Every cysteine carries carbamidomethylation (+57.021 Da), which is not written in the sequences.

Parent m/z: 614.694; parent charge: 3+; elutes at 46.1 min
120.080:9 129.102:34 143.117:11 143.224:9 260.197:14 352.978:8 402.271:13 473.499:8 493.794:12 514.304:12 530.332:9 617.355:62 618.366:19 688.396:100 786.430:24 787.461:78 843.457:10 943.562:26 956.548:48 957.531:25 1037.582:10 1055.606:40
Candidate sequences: {"LKGLSATDLGVVASQAALK": "very high, 99%"}
PTMs: none | Molecular formula: C81H144N22O26 | Monoisotopic mass: 1841.0622 Da | Taxon: Caenorhabditis elegans | Neutral mass: 1841.060 Da
Assignments: 260.197 y2, 402.271 y4, 530.332 y5, 617.355 y6, 688.396 y7, 787.461 y8, 943.562 y10, 786.430 b8, 956.548 b10, 1055.606 b11, 129.102 y1-H2O, 1037.582 b11-H2O

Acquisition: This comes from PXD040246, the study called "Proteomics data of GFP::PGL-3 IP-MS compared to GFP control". The sample was obtained from Caenorhabditis elegans. Recorded for this sample: material: embryos; treatment: heat stress (26 °C); extract: GFP-Trap immunoprecipitation. Proteins were cut into peptides with trypsin. Precursors were fragmented using HCD; instrument: Orbitrap Exploris 480.